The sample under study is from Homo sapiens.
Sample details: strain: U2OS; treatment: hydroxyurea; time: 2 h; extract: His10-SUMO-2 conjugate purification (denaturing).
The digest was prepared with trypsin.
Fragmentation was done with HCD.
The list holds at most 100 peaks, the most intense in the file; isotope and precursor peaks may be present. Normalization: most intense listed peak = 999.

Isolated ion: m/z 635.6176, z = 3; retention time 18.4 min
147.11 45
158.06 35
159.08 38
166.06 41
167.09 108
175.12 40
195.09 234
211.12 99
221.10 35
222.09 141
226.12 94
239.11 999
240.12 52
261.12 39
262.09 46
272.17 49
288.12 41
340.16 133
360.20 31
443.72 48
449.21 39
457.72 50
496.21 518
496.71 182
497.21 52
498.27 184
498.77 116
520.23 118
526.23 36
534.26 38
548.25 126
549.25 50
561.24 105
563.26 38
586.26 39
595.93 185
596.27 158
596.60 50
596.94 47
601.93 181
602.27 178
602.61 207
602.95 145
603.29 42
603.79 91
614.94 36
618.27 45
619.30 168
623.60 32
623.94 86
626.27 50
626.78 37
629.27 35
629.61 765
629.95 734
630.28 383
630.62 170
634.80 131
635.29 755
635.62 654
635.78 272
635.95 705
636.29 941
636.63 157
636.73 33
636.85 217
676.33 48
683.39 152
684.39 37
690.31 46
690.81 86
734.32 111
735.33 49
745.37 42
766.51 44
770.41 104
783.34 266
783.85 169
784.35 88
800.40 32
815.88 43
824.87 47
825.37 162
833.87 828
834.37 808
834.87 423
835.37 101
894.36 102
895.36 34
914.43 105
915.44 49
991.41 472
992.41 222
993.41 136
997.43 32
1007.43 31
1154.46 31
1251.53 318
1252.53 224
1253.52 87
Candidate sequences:
1. THTGEKPYPC[+57.0215]DVC[+57.0215]GQR 0.99
Formula: C78H121N25O27S2 | Calculated mass: 1903.8305 Da | Precursor mass error: +0.2 ppm | Observed mass: 1903.831 Da | Order taken from the database: G4-E5, G14-Q15
Identified fragments:
m/z 239.11: b2
m/z 636.29: parent(3+) 2nd isotope
m/z 833.87: y14(2+)
m/z 834.37: y14(2+) isotope
m/z 629.61: parent-H2O(3+)
m/z 629.95: parent-H2O(3+) isotope
m/z 635.95: parent(3+) isotope
m/z 635.62: parent(3+)
m/z 496.21: y8(2+)
m/z 991.41: y8
m/z 834.87: y14(2+) 2nd isotope
m/z 630.28: parent-H2O(3+) 2nd isotope
m/z 1251.53: y10
m/z 783.34: y13(2+)
m/z 1252.53: y10 isotope
m/z 992.41: y8 isotope
m/z 496.71: y8(2+) isotope
m/z 601.93: y15(3+)
m/z 602.27: y15(3+) isotope
m/z 630.62: parent-H2O(3+) 3rd isotope
m/z 783.85: y13(2+) isotope
m/z 619.30: y5
m/z 825.37: y14-NH3(2+)
m/z 993.41: y8 2nd isotope
m/z 340.16: b3
m/z 520.23: y4
m/z 734.32: y6
m/z 914.43: b8
m/z 894.36: y7
m/z 835.37: y14(2+) 3rd isotope
m/z 211.12: a2
m/z 784.35: y13(2+) 2nd isotope
m/z 1253.52: y10 2nd isotope
m/z 240.12: b2 isotope
m/z 497.21: y8(2+) 2nd isotope
m/z 626.27: y10(2+)
m/z 457.72: b8(2+)
m/z 915.44: b8 isotope
m/z 824.87: y14-H2O(2+)
m/z 690.31: y11(2+)
m/z 288.12: internal TGE
m/z 175.12: y1
m/z 449.21: b8-NH3(2+)
m/z 261.12: internal PY
m/z 586.26: b10(2+)
m/z 159.08: internal TG
m/z 626.78: y10(2+) isotope
m/z 526.23: b5
m/z 221.10: b2-H2O
m/z 895.36: y7 isotope
m/z 1154.46: y9
m/z 360.20: y3